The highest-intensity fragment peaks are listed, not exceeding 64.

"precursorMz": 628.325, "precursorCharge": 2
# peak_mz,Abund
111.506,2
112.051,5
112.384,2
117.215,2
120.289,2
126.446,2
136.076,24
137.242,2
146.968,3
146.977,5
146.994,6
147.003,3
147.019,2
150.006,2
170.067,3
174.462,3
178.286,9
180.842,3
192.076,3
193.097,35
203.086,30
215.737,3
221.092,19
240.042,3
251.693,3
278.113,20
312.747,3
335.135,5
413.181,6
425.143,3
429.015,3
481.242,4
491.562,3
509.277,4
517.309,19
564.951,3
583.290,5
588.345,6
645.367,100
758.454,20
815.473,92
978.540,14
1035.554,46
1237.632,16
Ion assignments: y5 at 517.309, y6 +A at 588.345, y7 +G at 645.367, y8 +L at 758.454, y9 +G at 815.473, y10 +Y at 978.540, y11 +G at 1035.554, b2 +GY at 221.092, b3 +G at 278.113, y11-H2O 2+ at 509.277, a2 at 193.097, Y immonium at 136.076
Interpretation: GYGYGLGAGALTR (confidence 0.99)
Mods: none | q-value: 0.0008 | Protein: LIM zinc-binding domain-containing protein (A0A913YTC3) | Protein's organism: Exaiptasia diaphana | Observed mass: 1254.635 Da

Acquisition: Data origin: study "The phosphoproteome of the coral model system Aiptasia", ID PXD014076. The analysed material came from Exaiptasia diaphana. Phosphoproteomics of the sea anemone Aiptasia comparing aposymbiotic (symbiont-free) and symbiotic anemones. Sample conditions: material: whole anemones; extract: TiO2 phosphopeptide enrichment after high pH fractionation. Digestion was done with trypsin. Note that fragments of known charge are reported as if singly charged.